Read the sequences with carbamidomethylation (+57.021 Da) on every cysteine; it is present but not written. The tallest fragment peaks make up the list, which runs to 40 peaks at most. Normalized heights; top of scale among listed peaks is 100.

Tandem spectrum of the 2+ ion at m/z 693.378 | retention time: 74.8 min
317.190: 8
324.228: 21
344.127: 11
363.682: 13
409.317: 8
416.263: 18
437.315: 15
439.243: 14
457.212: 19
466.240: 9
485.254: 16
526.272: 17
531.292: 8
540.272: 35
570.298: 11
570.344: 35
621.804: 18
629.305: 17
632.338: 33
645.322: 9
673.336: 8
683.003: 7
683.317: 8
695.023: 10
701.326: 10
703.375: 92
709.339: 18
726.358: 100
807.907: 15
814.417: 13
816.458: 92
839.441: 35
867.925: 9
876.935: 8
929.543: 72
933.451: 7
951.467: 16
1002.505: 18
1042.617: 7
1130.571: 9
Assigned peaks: y3+ = 317.190, y4+ = 416.263, y5+ = 531.292, y6+ = 632.338, y7+ = 703.375, y8+ = 816.458, y9+ = 929.543, y10+ = 1042.617, y11++ = 570.344, b3+ = 344.127, b4+ = 457.212, b5+ = 570.298, internal-PIL = 324.228, internal-PILI = 437.315
Rank 1: DMPILIATDVAAR - secure, 99%
PTMs: none
Theoretical neutral mass: 1384.7384 Da
Matched intensity: 50%
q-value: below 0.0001
Stretches of unproven order: D1-M2, A11-R13

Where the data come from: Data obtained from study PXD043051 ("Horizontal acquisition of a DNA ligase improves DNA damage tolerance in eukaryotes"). The sample derives from Adineta vaga. Conditions of this sample: material: whole animal soluble protein extract. Cleavage enzyme: trypsin. Instrument for these spectra: timsTOF Pro.